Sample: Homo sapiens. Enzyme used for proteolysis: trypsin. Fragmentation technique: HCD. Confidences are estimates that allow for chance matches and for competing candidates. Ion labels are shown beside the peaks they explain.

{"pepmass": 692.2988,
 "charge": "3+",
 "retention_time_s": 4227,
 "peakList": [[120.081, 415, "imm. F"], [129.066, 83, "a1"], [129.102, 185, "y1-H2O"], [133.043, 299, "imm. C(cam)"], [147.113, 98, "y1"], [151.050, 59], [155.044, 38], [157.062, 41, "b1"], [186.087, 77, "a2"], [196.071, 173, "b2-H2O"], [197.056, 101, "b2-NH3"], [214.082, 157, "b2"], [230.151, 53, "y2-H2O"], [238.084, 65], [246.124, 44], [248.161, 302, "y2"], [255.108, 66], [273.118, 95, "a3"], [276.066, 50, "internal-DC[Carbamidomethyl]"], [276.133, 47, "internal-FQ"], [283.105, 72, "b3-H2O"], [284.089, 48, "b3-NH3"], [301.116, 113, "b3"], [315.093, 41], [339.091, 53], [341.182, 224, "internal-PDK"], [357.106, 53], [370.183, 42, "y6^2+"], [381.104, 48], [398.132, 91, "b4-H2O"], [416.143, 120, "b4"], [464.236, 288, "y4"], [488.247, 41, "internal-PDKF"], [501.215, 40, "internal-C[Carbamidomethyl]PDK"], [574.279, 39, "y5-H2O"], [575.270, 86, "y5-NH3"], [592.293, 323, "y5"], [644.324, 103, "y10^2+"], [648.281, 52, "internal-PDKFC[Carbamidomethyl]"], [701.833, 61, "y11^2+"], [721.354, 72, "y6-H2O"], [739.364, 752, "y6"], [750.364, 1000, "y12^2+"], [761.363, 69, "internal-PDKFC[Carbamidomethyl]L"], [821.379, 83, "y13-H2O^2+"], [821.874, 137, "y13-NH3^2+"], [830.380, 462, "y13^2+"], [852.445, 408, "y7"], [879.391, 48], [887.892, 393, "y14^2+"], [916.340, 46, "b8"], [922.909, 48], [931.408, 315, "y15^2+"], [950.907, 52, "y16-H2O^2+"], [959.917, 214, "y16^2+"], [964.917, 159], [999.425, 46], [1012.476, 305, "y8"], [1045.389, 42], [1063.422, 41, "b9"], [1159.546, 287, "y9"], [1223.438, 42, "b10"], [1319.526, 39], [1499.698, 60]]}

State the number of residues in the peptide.
17 amino acid residues.

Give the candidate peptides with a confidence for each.
[Acetyl]-NGSDC[Carbamidomethyl]PDKFC[Carbamidomethyl]LFQSETK
Confidence: near certain

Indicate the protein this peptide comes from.
Lactotransferrin (LTF, P02788), residues 642 to 658.

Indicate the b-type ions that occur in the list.
b1, b2, b3, b4, b8, b9 and b10.

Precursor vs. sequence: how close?
From the calculated m/z, 692.2997, an error of -1.3 ppm follows.